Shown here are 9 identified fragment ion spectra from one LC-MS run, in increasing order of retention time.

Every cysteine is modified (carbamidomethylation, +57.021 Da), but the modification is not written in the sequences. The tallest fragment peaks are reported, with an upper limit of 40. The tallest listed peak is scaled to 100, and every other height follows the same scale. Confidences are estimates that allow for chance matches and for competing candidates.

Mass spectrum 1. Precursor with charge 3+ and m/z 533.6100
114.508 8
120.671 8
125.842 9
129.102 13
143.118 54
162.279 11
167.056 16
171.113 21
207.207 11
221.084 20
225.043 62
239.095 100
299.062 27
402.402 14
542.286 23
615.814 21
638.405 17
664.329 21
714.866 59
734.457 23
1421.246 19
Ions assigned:
143.12: a2
171.11: b2
542.29: y9^2
615.81: y10^2
714.87: y12^2
What it could be:
1. AVTPFHATQEVKDR (confidence 90%)
Molecular formula: C70H111N21O22
Species: Caenorhabditis elegans
Neutral mass: 1597.808 Da

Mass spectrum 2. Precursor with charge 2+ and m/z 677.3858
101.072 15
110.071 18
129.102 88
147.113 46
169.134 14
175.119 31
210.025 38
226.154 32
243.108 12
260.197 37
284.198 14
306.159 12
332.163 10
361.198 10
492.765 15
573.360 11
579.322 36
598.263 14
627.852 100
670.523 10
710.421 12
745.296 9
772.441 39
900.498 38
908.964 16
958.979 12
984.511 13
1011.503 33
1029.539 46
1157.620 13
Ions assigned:
101.07: immonium Q
169.13: a2
175.12: y1
226.15: PK internal
361.20: y2
579.32: y10^2
627.85: y11^2
772.44: y7
900.50: y8
1029.54: y9
1157.62: y10
What it could be:
1. VPKEQGVAALWR (confidence 99%)
Molecular formula: C62H100N18O16
Neutral mass: 1352.757 Da

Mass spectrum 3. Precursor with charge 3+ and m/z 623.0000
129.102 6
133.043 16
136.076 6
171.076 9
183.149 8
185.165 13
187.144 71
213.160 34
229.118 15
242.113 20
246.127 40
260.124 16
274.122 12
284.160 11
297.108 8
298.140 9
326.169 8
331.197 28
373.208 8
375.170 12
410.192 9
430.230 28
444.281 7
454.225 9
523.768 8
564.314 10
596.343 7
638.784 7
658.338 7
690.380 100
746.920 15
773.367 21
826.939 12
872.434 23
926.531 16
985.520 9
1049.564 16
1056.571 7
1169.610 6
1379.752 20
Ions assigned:
129.10: y1-18
133.04: immonium C(cam)
187.14: a2
229.12: LD internal
246.13: LC-28 internal
274.12: LC internal
326.17: PLD internal
331.20: y3
375.17: b3
444.28: y4
596.34: PKQEL internal
690.38: y12^2
746.92: y13^2
826.94: y14^2
926.53: y8
1169.61: y10
1379.75: y12
What it could be:
1. TLCIPLDQPKQELPSK (confidence 90%)
Molecular formula: C82H139N21O26S
Species: Caenorhabditis elegans
Neutral mass: 1865.978 Da
Further peaks fit a co-eluting peptide: TSALVDLDPEGK (2+, m/z 622.82): b3 260.12, b4 373.21, y4 430.23, y6 658.34, y7 773.37, y8 872.43, y9 985.52

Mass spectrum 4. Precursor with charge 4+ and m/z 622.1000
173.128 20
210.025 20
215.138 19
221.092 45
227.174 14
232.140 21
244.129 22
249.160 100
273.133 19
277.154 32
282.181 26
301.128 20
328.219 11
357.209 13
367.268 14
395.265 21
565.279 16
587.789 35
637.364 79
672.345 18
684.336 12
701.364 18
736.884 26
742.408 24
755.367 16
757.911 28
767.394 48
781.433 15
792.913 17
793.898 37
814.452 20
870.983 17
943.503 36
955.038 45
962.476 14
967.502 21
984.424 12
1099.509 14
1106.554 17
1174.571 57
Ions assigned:
221.09: b2
232.14: y2
244.13: GVS internal
282.18: IPA internal
395.27: IPAL internal
587.79: y11^2
701.36: y13^2
757.91: y14^2
814.45: y15^2
870.98: y16^2
955.04: y18^2
962.48: y9
1174.57: y11
What it could be:
1. YGVSGIPALIIVKPDGTEVTKDGR (confidence 90%)
Molecular formula: C111H185N29O35
Species: Caenorhabditis elegans
Neutral mass: 2484.371 Da

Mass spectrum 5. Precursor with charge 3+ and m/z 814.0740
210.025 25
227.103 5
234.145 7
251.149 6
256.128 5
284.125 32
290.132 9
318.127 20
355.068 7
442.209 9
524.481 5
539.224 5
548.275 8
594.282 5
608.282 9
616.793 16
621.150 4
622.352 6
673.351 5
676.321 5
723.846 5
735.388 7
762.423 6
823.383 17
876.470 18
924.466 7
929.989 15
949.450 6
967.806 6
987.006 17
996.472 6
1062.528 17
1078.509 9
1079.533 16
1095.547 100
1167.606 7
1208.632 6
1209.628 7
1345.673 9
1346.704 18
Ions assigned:
227.10: PE internal
234.15: y2
251.15: HL internal
256.13: a3
284.13: b3
548.28: y10^2
608.28: b11-17^2
616.79: b11^2
622.35: y5
673.35: y12^2
1078.51: b10-17
1095.55: y10
1208.63: y11
1209.63: y11 13C
1345.67: b12
What it could be:
1. GPEWNANNLVHLPGFGDFQISK (confidence 90%)
Molecular formula: C112H162N30O32
Species: Caenorhabditis elegans
Neutral mass: 2439.200 Da

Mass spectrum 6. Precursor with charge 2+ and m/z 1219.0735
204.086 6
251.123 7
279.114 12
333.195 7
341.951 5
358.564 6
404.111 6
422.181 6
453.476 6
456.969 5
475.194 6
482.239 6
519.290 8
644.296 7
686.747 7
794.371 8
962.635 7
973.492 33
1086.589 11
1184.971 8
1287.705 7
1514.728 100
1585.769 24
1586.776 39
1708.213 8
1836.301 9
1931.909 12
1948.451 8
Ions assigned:
251.12: a2
279.11: b2
333.20: y2
475.19: VQSC internal
519.29: y4
973.49: y8
1086.59: y9
1514.73: y13
1585.77: y14
1586.78: y14 13C
1931.91: y17
What it could be:
1. FMVQSCVAPSEDLPDLESVWK (confidence 90%)
Molecular formula: C108H165N25O35S2
Species: Caenorhabditis elegans
Neutral mass: 2436.132 Da

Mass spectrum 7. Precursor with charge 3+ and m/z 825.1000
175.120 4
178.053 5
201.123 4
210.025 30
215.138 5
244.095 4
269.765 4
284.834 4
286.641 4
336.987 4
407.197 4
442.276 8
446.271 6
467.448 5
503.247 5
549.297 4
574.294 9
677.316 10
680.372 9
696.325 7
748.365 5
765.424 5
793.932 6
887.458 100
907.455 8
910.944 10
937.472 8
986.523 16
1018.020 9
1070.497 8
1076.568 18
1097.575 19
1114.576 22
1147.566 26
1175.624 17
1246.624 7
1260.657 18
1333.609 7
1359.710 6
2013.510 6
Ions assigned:
175.12: y1
446.27: b4
574.29: b10^2
677.32: y7
680.37: b12^2
793.93: b14^2
887.46: y9
986.52: y10
1097.58: y11-17
1114.58: y11
1147.57: b10
1260.66: b11
1359.71: b12
What it could be:
1. KGLFPDNFVELVQVPLGTESGAR (confidence 90%)
Molecular formula: C112H177N29O34
Species: Caenorhabditis elegans
Neutral mass: 2472.278 Da

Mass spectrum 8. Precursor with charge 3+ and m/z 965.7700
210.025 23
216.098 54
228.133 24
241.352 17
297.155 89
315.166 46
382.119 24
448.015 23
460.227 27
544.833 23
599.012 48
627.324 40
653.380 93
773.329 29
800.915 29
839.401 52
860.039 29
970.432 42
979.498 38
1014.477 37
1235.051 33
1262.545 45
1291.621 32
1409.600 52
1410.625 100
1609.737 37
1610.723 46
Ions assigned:
216.10: b2
297.16: b3-18
315.17: b3
627.32: y5
839.40: y7
970.43: y8
1262.55: y10
1409.60: y11
1609.74: y13
What it could be:
1. NTVIAEDEEWVSIFYEMPDHDLSR (confidence 90%)
Molecular formula: C128H187N31O44S
Species: Caenorhabditis elegans
Neutral mass: 2894.288 Da

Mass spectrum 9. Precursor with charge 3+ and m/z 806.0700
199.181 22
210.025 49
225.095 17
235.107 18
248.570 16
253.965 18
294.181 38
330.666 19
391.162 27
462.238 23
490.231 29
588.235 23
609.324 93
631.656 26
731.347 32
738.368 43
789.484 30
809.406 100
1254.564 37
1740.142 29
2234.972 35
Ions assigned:
294.18: y2
391.16: b4
462.24: a5
490.23: b5
609.32: y5
738.37: y6
809.41: y7
What it could be:
1. GAFDVLLKEYDDLQAESLDFK (confidence 90%)
Molecular formula: C110H166N24O37
Species: Caenorhabditis elegans
Neutral mass: 2415.188 Da

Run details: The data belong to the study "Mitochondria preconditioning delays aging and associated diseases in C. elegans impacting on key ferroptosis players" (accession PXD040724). The biological source of the sample is Caenorhabditis elegans. The sample: material: whole worms; extract: tryptic digest of worm lysate. The protease used was trypsin. Spectrometer: Q Exactive.